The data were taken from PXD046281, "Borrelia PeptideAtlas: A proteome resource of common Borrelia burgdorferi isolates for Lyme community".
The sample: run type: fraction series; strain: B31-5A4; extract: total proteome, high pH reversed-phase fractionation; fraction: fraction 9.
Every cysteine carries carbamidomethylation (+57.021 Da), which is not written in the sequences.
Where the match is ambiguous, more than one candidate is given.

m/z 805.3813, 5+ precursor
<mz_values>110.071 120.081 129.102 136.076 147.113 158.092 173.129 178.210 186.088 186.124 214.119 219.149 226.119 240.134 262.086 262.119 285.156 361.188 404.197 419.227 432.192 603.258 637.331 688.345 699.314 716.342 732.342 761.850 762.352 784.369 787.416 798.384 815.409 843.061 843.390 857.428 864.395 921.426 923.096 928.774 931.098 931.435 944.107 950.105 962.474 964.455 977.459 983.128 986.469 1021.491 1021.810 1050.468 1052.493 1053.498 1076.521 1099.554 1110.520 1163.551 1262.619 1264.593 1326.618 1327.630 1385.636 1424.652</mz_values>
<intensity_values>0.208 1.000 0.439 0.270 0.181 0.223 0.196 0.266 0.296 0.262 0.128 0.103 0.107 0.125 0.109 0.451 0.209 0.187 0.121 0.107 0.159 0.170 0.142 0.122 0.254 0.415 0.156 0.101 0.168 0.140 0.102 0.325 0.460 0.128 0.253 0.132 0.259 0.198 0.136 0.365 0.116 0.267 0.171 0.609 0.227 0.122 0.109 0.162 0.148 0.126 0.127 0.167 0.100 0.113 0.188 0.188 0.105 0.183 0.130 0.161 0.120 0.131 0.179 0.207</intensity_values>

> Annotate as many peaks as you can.
147.113: y1 +K, 419.227: y4 +NGT, 637.331: y6 +AF, 784.369: y7 +M[Oxidation], 921.426: y8 +H, 1050.468: y9 +E, 1163.551: y10 +L, 1326.618: y11 +Y, 732.342: y12^2 +H, 864.395: y22^3, 931.098: y24^3 +SL, 1424.652: y25^2 +G, 950.105: y25^3, 983.128: y26^3 +V, 186.088: b2 +NA, 285.156: b3 +V, 603.258: b6 +NM[Oxidation]G, 716.342: b7 +I, 815.409: b8 +V, 962.474: b9 +F, 1076.521: b10 +N, 129.102: y1-18, 857.428: y8-64, 986.469: y9-64, 1099.554: y10-64, 1262.619: y11-64, 699.314: b7-17, 798.384: b8-17, 158.092: a2, 688.345: a7, 787.416: a8, 186.124: int. VN-28, 214.119: int. VN, 262.086: int. NM[Oxidation], 262.119: int. FN, 361.188: int. VFN, 432.192: int. AVNM[Oxidation], 110.071: H immonium, 120.081: F immonium, 136.076: Y immonium, 931.435: y24^3 isotope, 1327.630: y11 isotope

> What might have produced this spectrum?
NAVNM[Oxidation]GIVFNVGSLNEEDNERGIAHYLEHM[Oxidation]AFNGTK (high, 99%)

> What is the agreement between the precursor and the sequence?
+0.4 ppm, based on a calculated m/z of 805.3810.

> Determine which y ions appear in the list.
y1, y4, y6, y7, y8, y9, y10, y11, y12, y22, y24, y25 and y26.